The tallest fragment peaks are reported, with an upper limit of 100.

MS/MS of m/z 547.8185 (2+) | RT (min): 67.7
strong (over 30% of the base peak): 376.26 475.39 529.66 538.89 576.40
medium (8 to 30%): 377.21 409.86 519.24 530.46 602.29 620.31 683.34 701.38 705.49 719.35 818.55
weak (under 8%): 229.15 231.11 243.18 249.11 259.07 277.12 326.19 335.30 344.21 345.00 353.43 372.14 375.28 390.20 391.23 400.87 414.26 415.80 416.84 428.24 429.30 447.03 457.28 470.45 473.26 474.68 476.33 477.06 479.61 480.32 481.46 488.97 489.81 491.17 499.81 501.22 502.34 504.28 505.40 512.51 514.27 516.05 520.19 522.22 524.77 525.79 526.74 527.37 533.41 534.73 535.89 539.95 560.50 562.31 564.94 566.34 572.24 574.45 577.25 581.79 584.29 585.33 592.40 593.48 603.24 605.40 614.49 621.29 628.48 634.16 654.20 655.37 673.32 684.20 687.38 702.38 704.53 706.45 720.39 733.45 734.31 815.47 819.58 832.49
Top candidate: EFLETVK(+229.16) [very likely]
Modified residues: a TMT 6/10/11-plex tag on K7; Intensity explained: 62%; Bonds covered: 5 of 6; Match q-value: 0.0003; Organism: Homo sapiens; Observed mass: 1093.622 Da; Stretches of unproven order: E1-F2
Peak identities:
y1: 376.26
y3: 576.40
p-H2O 2+: 538.89
y2: 475.39
b6-H2O: 701.38
b6: 719.35
y4: 705.49
b4: 519.24
b5: 620.31
b5-H2O: 602.29
y1 M+1: 377.21
y5: 818.55
y5 2+: 409.86
b3-H2O: 372.14
b2: 277.12
b4-H2O: 501.22
b3: 390.20
y3 M+1: 577.25
b6 M+1: 720.39
y2 M+1: 476.33
b6-H2O M+1: 702.38
y5 M+1: 819.58
b5 M+1: 621.29
y4 M+1: 706.45
b4 M+1: 520.19
a2: 249.11
b5-H2O M+1: 603.24
b4-H2O M+1: 502.34
b3 M+1: 391.23

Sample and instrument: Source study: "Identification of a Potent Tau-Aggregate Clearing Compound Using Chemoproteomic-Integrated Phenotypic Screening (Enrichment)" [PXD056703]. The sample was obtained from Homo sapiens. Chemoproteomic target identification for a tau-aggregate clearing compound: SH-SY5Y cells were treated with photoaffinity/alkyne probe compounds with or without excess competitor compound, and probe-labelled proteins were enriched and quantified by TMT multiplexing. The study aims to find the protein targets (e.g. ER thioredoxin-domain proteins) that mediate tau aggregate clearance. Sample details: strain: SH-SY5Y; material: cell lysate; extract: streptavidin enrichment of probe-labelled proteins. Digestion was done with trypsin. These are CID spectra acquired on Orbitrap Fusion Lumos. MS2 resolution: low (0.5 m/z tolerance).